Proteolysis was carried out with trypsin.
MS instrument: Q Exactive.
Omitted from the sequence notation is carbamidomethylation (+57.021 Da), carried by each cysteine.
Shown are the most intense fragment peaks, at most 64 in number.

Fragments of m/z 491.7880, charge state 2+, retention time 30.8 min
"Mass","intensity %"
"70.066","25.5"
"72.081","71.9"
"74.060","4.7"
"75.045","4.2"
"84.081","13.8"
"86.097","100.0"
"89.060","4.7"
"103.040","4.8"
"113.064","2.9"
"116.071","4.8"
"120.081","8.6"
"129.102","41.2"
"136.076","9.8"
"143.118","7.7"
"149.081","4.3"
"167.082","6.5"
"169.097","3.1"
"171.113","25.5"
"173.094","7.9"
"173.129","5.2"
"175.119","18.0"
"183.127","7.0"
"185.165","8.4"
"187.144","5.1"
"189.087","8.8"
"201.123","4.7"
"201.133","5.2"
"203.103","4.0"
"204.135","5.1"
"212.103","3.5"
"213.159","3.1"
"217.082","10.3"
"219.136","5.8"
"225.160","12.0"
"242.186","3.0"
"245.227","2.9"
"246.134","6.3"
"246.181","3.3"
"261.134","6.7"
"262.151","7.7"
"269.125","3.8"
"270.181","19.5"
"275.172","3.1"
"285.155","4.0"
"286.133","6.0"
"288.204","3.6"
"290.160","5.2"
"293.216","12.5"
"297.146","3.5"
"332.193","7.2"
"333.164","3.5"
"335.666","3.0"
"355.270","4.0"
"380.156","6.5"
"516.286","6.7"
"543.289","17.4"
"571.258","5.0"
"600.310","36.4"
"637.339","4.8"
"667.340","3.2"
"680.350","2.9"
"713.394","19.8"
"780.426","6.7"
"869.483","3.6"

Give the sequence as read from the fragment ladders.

The precursor is at m/z 491.7880, its charge is 2+, and its neutral mass is 981.561 Da.

The y-ion series, read from the C-terminus, with a start of 19.018 (water plus a proton):
y2 204.135: +185.117 = a gap consistent with G + K
y3 275.172: +71.037 = A
y4 332.193: +57.021 = G
y6 543.289: +211.096 = a gap consistent with N + P
y7 600.310: +57.021 = G
y8 713.394: +113.084 = L/I
y 869.483: +156.089 = a gap consistent with R, or G + V
Going from the last y ion to the whole peptide (MH+): 113.09 = L/I

Starting from a proton (1.007), the b series reads from the N-terminus:
b2 171.113: +170.106 = a gap consistent with A + V, or G + L/I
b3 270.181: +99.068 = V

Given the precursor mass, the b ion at 171.113 and the y ion at 869.483 break bonds that are 57.02 apart: G

Partial sequence: LGVLG{211.096}GA{185.117}. L is written for L/I.

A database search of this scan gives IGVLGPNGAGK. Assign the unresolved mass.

- PN: calculated 211.096, observed 211.096
- GK: calculated 185.116, observed 185.117
The peptide's calculated mass is 981.561 Da.

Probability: 99%
Marked peaks: {"immonium P": 70.066, "immonium V": 72.081, "immonium K-NH3": 84.081, "immonium L/I": 86.097, "y1-H2O": 129.102, "a2": 143.118, "b2": 171.113, "int(VL-CO)": 185.165, "y2": 204.135, "int(PN)": 212.103, "int(VL)": 213.159, "a3": 242.186, "int(GPN)": 269.125, "b3": 270.181, "y3": 275.172, "y4": 332.193, "y6": 543.289, "y7": 600.310, "y8": 713.394, "y10": 869.483}